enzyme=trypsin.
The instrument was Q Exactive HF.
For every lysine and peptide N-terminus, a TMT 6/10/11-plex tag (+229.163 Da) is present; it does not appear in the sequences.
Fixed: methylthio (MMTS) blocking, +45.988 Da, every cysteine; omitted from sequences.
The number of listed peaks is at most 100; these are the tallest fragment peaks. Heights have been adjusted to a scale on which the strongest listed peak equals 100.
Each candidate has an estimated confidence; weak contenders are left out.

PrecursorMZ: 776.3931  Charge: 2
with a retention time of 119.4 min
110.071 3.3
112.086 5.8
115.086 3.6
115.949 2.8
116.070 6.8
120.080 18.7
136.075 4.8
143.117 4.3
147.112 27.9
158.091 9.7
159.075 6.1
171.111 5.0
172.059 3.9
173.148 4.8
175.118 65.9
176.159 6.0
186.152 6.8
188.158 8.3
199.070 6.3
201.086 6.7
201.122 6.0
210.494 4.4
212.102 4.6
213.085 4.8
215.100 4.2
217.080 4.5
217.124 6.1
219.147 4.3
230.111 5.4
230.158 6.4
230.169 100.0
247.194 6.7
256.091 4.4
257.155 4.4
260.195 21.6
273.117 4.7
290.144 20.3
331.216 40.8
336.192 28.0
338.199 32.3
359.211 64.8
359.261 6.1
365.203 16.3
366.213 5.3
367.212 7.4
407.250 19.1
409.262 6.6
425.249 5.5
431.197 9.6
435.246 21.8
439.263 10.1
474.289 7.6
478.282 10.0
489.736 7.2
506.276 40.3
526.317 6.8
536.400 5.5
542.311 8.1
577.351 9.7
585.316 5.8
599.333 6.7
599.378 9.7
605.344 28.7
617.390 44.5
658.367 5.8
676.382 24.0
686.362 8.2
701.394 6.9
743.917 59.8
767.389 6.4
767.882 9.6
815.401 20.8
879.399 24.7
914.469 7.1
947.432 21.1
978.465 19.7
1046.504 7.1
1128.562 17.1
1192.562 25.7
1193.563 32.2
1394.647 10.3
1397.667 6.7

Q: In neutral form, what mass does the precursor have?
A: The calculation (m/z − 1.00728) × 2 returns 1550.772 Da.

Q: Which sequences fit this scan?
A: EFVAVTGAEEDR
Estimated probability: 99%

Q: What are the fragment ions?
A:
175.118  y1 +R
290.144  y2 +D
947.432  y9
1046.504  y10 +V
1193.563  y11 +F
359.211  b1 +E
506.276  b2 +F
605.344  b3 +V
676.382  b4 +A
158.091  y1-NH3
273.117  y2-NH3
658.367  b4-H2O
331.216  a1
478.282  a2
577.351  a3
767.389  precursor-H2O(2+)
767.882  precursor-NH3(2+)
212.102  internal TGA-H2O
230.111  internal TGA
112.086  R-NH3 immonium
120.080  F immonium
230.169  tag ion

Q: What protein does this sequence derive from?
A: NSFL1 cofactor p47 (Nsfl1c, O35987, Rattus norvegicus), residues 11 to 22.